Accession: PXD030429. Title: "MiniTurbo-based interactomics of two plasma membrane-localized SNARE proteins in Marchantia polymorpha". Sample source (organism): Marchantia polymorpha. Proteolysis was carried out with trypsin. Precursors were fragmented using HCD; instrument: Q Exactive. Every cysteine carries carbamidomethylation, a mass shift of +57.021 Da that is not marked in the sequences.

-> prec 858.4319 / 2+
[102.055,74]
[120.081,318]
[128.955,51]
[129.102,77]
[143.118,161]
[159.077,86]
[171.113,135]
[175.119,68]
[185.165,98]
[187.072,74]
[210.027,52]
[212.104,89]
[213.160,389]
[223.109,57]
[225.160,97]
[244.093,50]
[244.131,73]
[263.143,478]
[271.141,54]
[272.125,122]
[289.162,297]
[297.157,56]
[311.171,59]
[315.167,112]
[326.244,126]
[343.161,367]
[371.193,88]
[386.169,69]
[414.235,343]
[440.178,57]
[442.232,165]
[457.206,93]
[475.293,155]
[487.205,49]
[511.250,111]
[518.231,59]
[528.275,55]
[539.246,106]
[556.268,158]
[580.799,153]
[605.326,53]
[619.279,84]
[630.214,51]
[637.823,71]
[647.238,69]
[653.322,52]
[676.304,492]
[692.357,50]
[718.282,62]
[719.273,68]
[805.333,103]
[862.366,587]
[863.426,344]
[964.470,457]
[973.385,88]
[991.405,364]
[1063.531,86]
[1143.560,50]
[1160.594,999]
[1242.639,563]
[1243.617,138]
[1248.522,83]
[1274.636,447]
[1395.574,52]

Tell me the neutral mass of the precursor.
(m/z − 1.00728) × 2 = 1714.849 Da.

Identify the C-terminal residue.
L/I (leucine or isoleucine).

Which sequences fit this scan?
1. VADGVNPVTGNSTRDTL (prob. 99%)

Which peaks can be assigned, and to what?
y_5 = 605.326; y_6 = 692.357; y_8 = 863.426; y_9 = 964.470; y_10 = 1063.531; y_11 = 1160.594; y_11++ = 580.799; y_12 = 1274.636; y_12++ = 637.823; b_2 = 171.113; b_4 = 343.161; b_5 = 442.232; b_6 = 556.268; b_7 = 653.322; y_11-NH3 = 1143.560; b_6-NH3 = 539.246; a_2 = 143.118; a_4 = 315.167; a_5 = 414.235; a_6 = 528.275; internal ADG = 244.093; internal GVN = 271.141; internal DGV = 272.125; internal VNP = 311.171; internal DGVN = 386.169

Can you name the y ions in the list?
y5, y6, y8, y9, y10, y11 and y12.